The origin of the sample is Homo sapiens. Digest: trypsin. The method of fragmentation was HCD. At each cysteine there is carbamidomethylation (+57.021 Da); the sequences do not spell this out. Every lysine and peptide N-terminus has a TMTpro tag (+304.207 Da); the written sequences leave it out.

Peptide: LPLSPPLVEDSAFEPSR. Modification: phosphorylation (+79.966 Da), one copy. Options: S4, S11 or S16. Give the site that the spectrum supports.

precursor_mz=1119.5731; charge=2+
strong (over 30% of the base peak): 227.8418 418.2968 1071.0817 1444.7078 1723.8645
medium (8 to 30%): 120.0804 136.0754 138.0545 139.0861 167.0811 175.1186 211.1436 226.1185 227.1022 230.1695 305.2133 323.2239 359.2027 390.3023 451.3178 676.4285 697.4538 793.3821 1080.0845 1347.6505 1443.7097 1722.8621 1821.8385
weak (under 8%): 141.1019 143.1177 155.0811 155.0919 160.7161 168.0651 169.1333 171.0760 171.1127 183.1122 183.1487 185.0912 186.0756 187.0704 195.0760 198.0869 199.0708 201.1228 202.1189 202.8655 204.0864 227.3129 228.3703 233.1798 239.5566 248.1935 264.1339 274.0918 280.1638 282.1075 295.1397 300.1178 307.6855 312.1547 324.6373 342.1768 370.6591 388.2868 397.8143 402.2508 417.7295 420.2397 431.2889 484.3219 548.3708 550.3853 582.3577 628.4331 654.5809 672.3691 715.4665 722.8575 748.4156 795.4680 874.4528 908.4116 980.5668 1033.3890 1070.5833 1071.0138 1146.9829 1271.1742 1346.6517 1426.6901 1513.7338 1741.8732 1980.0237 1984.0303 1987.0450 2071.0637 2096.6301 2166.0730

It is S4, and not S11, that fits y(7) at 793.3821, y(8) at 908.4116 and y(13) at 1443.7097. A fit to y(3) at 359.2027, y(7) at 793.3821 and y(13) at 1443.7097 is obtained with S4 and not with S16. The modification is assigned to S4: LPLS[Phospho]PPLVEDSAFEPSR.

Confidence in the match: 99%
Annotation: 120.0804 Imm-F, 175.1186 y(1), 305.2133 cleaved tag, 342.1768 y(3)-NH3, 359.2027 y(3), 390.3023 a(1), 418.2968 b(1), 628.4331 b(3), 697.4538 b(4)-H3PO4, 793.3821 y(7), 908.4116 y(8), 1070.5833 parent-H3PO4++, 1346.6517 y(12), 1426.6901 y(13)-NH3, 1443.7097 y(13), 1722.8621 y(16)-H3PO4